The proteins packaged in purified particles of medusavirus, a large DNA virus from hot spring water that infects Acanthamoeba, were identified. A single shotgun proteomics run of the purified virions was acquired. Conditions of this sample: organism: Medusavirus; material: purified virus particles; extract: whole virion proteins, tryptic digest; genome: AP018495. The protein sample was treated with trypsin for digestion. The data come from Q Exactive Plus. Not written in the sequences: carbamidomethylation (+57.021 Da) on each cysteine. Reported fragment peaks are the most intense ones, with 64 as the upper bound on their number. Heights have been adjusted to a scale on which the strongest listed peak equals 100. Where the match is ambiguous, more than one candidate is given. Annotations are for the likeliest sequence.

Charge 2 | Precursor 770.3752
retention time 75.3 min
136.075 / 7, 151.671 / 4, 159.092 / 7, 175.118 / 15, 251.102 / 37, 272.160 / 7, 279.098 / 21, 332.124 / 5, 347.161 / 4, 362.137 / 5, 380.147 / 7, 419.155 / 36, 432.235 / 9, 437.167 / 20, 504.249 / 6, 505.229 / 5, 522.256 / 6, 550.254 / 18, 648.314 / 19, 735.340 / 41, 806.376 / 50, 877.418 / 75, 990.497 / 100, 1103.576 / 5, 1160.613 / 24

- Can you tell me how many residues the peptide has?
  The peptide has 14 residues.

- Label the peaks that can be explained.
  990.50  y9
877.42  y8
806.38  y7
735.34  y6
251.10  a2
419.16  b4-H2O
1160.61  y11
279.10  b2
437.17  b4
648.31  y5
550.25  b5
175.12  y1
432.24  y3
380.15  b3
272.16  int TGI
159.09  imm W
136.08  imm Y
522.26  a5
1103.58  y10
362.14  b3-H2O

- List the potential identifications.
  DYTGILAASSEWAR [0.99]

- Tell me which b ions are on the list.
  b2, b3, b4 and b5.

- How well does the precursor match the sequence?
  The expected m/z is 770.3755, making the error -0.4 ppm.

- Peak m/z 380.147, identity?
  m/z: 380.147 | Ion: b3 | Description: the first 3 residues (DYT), charge 1+

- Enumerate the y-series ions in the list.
  y1, y3, y5, y6, y7, y8, y9, y10 and y11.